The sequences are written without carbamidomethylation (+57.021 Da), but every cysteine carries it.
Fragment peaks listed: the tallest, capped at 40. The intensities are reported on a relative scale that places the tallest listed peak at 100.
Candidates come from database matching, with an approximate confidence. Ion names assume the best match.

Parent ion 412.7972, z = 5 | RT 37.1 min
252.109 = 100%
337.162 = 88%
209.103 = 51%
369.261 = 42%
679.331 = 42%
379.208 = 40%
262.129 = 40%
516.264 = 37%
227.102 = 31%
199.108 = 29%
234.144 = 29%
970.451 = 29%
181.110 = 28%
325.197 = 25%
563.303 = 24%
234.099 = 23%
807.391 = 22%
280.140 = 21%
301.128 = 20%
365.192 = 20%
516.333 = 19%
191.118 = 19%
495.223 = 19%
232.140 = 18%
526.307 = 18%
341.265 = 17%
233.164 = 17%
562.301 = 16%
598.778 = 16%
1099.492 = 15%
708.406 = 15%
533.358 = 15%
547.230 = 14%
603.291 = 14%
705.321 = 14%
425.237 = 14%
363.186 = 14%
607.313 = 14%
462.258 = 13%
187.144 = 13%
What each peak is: 232.140 (y2), 379.208 (y3), 516.264 (y4), 679.331 (y5), 807.391 (y6), 970.451 (y7), 1099.492 (y8), 598.778 (y9(2+)), 209.103 (b2), 280.140 (b3), 337.162 (b4), 262.129 (b3-H2O), 181.110 (a2), 199.108 (int(PE-CO)), 227.102 (int(PE)), 252.109 (int(GGH)), 301.128 (int(YH)), 365.192 (int(GGHL))
Best hit: HAAGYGGHLPEYQYHFGR, probability 99%
Modified residues: none | Elemental formula: C95H126N28O25 | Monoisotopic mass: 2058.9449 Da | Bonds covered: 11 of 17 | Protein match: Uncharacterized protein (LMXM_25_0600, E9AXD7) | Residues: 352-369 | Species: Leishmania mexicana | Observed mass: 2058.950 Da | Order not shown by the fragments: H1-A2, Y5-L9, G17-R18

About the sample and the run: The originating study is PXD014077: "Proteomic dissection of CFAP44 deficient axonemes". The sample originates from Leishmania mexicana MHOM/GT/2001/U1103. Sample details: strain: MHOM/GT/2001/U1103 Cas9 T7; material: flagellar skeletons (axonemes) of promastigotes; genotype: parental (Cas9 T7); extract: detergent- and salt-insoluble flagellar skeleton fraction. Cleaved with trypsin. Acquisition details: instrument Q Exactive, fragmentation HCD.